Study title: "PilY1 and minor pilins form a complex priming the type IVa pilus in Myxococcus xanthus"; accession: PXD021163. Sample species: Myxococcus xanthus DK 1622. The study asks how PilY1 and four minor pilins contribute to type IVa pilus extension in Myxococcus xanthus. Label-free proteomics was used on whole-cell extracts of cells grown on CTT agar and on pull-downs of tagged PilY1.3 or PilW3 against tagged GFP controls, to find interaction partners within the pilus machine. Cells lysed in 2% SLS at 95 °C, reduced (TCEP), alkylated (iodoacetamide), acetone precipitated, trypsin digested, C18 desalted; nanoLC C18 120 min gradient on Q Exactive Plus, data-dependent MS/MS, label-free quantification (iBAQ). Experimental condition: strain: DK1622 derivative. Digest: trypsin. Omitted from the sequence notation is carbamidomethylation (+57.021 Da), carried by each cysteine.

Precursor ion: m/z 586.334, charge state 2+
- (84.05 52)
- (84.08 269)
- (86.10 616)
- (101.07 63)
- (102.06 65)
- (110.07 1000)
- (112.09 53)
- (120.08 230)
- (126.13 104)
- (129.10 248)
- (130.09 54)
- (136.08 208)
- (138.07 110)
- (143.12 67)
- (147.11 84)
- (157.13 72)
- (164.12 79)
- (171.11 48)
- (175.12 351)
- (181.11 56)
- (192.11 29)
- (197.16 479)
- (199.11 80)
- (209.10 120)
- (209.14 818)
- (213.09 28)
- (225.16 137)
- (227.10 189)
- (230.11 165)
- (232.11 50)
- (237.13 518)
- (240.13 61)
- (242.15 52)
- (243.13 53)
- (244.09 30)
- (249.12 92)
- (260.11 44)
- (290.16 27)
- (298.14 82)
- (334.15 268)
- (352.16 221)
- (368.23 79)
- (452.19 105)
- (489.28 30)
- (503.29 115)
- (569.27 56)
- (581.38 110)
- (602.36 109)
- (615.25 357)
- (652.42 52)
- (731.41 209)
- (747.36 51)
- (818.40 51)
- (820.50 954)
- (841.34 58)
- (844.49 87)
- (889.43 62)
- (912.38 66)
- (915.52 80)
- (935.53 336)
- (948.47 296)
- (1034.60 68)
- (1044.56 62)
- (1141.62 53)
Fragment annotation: 86.10 imm(L/I), 110.07 imm(H), 112.09 imm(R-NH3), 175.12 y1, 209.14 a2, 213.09 int(DP), 237.13 b2, 240.13 int(PAA), 334.15 b3-H2O, 352.16 b3, 368.23 y3-NH3, 581.38 y5, 652.42 y6, 820.50 y8, 935.53 y9, 1034.60 y10
Ranked matches:
* HVDPAAPVPLR, probability 99%
Modifications: none; Formula: C53H86N16O14; Calculated monoisotopic mass: 1170.6509 Da; Intensity explained: 51%; Backbone bonds with an ion: 6 of 10; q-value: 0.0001; From protein: Uncharacterized protein (MXAN_4150, Q1D4U8); Organism: Myxococcus xanthus; Precursor neutral mass: 1170.653 Da
Likely interfering peptide: HADAGYPEAIEVAKER [z=3] - 209.10 b2, 452.19 b5, 503.29 y4, 602.36 y5, 615.25 b6, 731.41 y6, 844.49 y7, 912.38 b9, 915.52 y8, 1044.56 y9, 1141.62 y10